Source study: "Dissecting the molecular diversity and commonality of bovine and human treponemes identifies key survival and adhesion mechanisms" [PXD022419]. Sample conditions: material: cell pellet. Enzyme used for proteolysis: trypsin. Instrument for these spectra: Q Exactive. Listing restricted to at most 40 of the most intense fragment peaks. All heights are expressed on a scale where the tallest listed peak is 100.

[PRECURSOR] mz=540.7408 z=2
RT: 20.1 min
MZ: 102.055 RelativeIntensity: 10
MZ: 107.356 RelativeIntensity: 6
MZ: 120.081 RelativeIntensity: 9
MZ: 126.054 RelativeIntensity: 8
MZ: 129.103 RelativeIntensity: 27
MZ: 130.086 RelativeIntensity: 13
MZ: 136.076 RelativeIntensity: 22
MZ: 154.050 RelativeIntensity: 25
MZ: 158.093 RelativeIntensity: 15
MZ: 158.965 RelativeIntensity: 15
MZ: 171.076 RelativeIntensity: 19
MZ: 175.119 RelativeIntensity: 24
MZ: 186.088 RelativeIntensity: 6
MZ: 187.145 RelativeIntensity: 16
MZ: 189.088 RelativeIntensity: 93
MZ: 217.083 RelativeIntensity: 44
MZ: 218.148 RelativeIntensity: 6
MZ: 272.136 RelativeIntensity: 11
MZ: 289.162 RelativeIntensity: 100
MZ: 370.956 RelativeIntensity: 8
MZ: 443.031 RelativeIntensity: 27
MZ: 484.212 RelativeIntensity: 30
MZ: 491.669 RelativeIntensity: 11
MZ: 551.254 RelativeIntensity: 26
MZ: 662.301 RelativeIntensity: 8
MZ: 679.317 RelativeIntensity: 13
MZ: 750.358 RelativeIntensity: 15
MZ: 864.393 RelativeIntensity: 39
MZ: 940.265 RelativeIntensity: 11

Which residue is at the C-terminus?
Arginine [R].

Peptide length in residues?
Length: 9 residues.

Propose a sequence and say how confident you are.
SENAQFDNR
P(correct): 99%

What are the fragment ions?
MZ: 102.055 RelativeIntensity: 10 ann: E immonium
MZ: 107.356 RelativeIntensity: 6 ann: none
MZ: 120.081 RelativeIntensity: 9 ann: F immonium
MZ: 126.054 RelativeIntensity: 8 ann: none
MZ: 129.103 RelativeIntensity: 27 ann: none
MZ: 130.086 RelativeIntensity: 13 ann: none
MZ: 136.076 RelativeIntensity: 22 ann: none
MZ: 154.050 RelativeIntensity: 25 ann: none
MZ: 158.093 RelativeIntensity: 15 ann: y1-NH3
MZ: 158.965 RelativeIntensity: 15 ann: none
MZ: 171.076 RelativeIntensity: 19 ann: none
MZ: 175.119 RelativeIntensity: 24 ann: y1
MZ: 186.088 RelativeIntensity: 6 ann: int. NA
MZ: 187.145 RelativeIntensity: 16 ann: none
MZ: 189.088 RelativeIntensity: 93 ann: a2
MZ: 217.083 RelativeIntensity: 44 ann: b2
MZ: 218.148 RelativeIntensity: 6 ann: none
MZ: 272.136 RelativeIntensity: 11 ann: y2-NH3
MZ: 289.162 RelativeIntensity: 100 ann: y2
MZ: 370.956 RelativeIntensity: 8 ann: none
MZ: 443.031 RelativeIntensity: 27 ann: none
MZ: 484.212 RelativeIntensity: 30 ann: none
MZ: 491.669 RelativeIntensity: 11 ann: none
MZ: 551.254 RelativeIntensity: 26 ann: y4
MZ: 662.301 RelativeIntensity: 8 ann: y5-NH3
MZ: 679.317 RelativeIntensity: 13 ann: y5
MZ: 750.358 RelativeIntensity: 15 ann: y6
MZ: 864.393 RelativeIntensity: 39 ann: y7
MZ: 940.265 RelativeIntensity: 11 ann: none